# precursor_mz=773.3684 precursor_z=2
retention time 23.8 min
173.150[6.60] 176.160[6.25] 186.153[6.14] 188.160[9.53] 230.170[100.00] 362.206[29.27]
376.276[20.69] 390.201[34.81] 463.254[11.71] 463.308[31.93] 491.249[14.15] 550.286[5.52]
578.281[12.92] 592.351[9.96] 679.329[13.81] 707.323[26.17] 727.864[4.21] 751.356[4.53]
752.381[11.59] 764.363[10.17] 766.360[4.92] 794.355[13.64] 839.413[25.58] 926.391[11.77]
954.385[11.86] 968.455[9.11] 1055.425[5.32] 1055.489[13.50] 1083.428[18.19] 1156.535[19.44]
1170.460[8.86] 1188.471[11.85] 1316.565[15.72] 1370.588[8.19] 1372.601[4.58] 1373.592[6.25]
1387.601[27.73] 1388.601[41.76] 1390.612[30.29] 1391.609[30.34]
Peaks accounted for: {"y(1) +K(+229.16)": 376.276, "y(2) +S": 463.308, "y(3) +E": 592.351, "y(4) +C(+57.02)": 752.381, "y(5) +S": 839.413, "y(6) +E": 968.455, "y(7) +S": 1055.489, "y(8) +T": 1156.535, "b(1) +(+229.16)-C(+57.02)": 390.201, "b(2) +T": 491.249, "b(3) +S": 578.281, "b(4) +E": 707.323, "b(5) +S": 794.355, "b(6) +C(+57.02)": 954.385, "b(7) +E": 1083.428, "b(8) +S": 1170.460, "a(1)": 362.206, "a(2)": 463.254, "a(3)": 550.286, "a(4)": 679.329, "a(5)": 766.360, "a(6)": 926.391, "precursor-H2O 2+": 764.363, "cleaved tag": 230.170}
Proposed peptide: (+229.16)-C(+57.02)TSESC(+57.02)ESK(+229.16)
Conf.: confident, 99%
Molecular formula: C55[13C]8H106N14[15N]2O24S2
Intensity explained: 68%
Bonds covered: 8 of 8
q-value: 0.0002
Species: Plasmodium falciparum
Measured neutral mass: 1544.722 Da

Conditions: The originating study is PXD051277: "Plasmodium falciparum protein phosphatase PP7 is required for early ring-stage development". Organism(s): Plasmodium falciparum 3D7. Recorded for this sample: strain: 3D7 DiCre PP7-HA:loxP; material: schizonts (saponin-lysed parasite pellet); medium: RPMI 1640 with Albumax II in human erythrocytes; extract: SMOAC phosphopeptide enrichment, basic reversed-phase fractionation; tmt channels: vehicle (DMSO) vs rapamycin-induced PP7 disruption, 5 each; fraction: fraction 4. The enzyme used for digestion was trypsin. MS2 spectra: HCD, acquired on Orbitrap Eclipse.